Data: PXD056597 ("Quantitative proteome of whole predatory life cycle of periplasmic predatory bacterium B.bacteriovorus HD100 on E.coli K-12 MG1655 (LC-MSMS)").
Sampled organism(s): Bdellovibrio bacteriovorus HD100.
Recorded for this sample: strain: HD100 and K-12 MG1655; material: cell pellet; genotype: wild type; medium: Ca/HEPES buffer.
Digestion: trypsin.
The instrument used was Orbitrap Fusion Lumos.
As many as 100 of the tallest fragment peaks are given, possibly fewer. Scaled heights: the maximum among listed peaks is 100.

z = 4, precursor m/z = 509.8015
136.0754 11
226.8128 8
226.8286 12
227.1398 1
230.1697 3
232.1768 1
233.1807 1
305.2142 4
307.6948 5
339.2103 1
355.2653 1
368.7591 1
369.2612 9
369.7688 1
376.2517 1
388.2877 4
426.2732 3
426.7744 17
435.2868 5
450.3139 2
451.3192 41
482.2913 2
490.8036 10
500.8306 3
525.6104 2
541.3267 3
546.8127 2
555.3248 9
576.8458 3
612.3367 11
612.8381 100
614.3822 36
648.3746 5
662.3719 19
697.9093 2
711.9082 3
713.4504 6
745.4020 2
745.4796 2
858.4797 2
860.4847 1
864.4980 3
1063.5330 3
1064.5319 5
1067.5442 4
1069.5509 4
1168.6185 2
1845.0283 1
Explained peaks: 612.8381: b5 2+ | 451.3192: y1 | 614.3822: y2 | 662.3719: b6 2+ | 426.7744: b2 2+ | 136.0754: Imm-Y | 490.8036: b3 2+ | 369.2612: b1 2+ | 555.3248: b4 2+ | 713.4504: y3 | 307.6948: y2 2+ | 305.2142: cleaved tag | 711.9082: b7 2+ | 546.8127: b4-NH3 2+ | 482.2913: b3-NH3 2+
Sequence: [TMTpro]-K[TMTpro]DQEDVVYK[TMTpro] - very high, 99%
Mods: a TMTpro tag on the N-terminus, a TMTpro tag on K1 and a TMTpro tag on K9
Precursor error: -0.1 ppm
From protein: Protein translocase subunit SecA (secA, Q6MR29)